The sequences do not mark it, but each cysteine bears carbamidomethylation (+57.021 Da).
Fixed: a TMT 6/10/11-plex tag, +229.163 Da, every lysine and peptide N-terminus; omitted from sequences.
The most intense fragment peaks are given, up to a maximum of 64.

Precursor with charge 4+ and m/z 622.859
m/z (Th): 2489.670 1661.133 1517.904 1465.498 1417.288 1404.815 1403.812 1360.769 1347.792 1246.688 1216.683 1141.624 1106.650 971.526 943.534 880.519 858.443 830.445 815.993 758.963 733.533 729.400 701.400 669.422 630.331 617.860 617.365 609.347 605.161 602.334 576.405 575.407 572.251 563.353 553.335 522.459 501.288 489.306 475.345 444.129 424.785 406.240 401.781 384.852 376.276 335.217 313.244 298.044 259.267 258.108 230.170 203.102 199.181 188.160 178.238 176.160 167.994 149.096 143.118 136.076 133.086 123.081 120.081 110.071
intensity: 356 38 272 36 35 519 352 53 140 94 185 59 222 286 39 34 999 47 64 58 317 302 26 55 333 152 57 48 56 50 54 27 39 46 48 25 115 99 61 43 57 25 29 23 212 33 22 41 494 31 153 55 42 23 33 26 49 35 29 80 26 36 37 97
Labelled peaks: 858.443 [b6], 1404.815 [y8], 630.331 [b4], 733.533 [y2], 729.400 [b5], 971.526 [b7], 1517.904 [y9], 1106.650 [y5], 376.276 [y1], 230.170 [cleaved tag], 617.860 [y6++], 1347.792 [y7], 501.288 [b3], 489.306 [y4++], 815.993 [y10++], 1141.624 [b9], 424.785 [y3++], 602.334 [a4], 609.347 [y6-NH3++], 830.445 [a6], 943.534 [a7], 880.519 [y11++], 258.108 [QE internal], 701.400 [a5]
Peptide matches:
  VGDEVEIIGLQEEN(deam)KK - near certain, 99%
Modifications: deamidation on N14
Theoretical neutral mass: 2487.4041 Da
Intensity explained: 61%
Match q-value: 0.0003
Order taken from the database: V1-D3

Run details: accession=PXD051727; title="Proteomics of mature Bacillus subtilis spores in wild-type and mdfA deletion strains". In terms of species, the sample is from Bacillus subtilis PY79. Conditions of this sample: strain: PY79; material: mature spores; extract: high pH reversed-phase peptide fraction; fraction: 2. For digestion, trypsin was used. Mass spectrometer used: Orbitrap Fusion.